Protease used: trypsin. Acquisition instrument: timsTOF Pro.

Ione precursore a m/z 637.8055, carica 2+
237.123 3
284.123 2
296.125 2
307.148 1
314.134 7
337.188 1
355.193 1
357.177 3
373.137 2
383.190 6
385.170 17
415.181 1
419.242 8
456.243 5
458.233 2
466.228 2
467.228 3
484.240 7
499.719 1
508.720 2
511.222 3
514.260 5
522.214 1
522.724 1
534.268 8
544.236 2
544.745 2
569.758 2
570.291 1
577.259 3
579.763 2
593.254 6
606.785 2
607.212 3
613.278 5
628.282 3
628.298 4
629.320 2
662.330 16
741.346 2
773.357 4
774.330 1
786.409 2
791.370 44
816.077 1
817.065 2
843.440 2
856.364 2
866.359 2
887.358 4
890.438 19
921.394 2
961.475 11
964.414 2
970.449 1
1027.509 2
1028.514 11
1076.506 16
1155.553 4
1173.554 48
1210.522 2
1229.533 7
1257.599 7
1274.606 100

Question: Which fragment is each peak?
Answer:
- y3 +LMR, 419.242
- y4 +D, 534.268
- y5 +Q, 662.330
- y6 +E, 791.370
- y7 +V, 890.438
- y8 +A, 961.475
- y9 +D, 1076.506
- y10 +P, 1173.554
- b3 +TPD, 314.134
- b4 +A, 385.170
- b5 +V, 484.240
- b6 +E, 613.278
- b7 +Q, 741.346
- b8 +D, 856.364
- y6-18, 773.357
- y10-18, 1155.553
- b3-18, 296.125
- b5-18, 466.228
- a4, 357.177
- a5, 456.243
- precursor, 1274.606
- int(PDA), 284.123
- int(EQD), 373.137
- int(PDAV), 383.190
- int(DAVE), 415.181

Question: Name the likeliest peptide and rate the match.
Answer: TPDAVEQDLMR
Conf.: 0.99

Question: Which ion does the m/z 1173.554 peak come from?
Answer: The ion y10 gives the peak at m/z 1173.554; it corresponds to the last 10 residues (PDAVEQDLMR), charge 1+.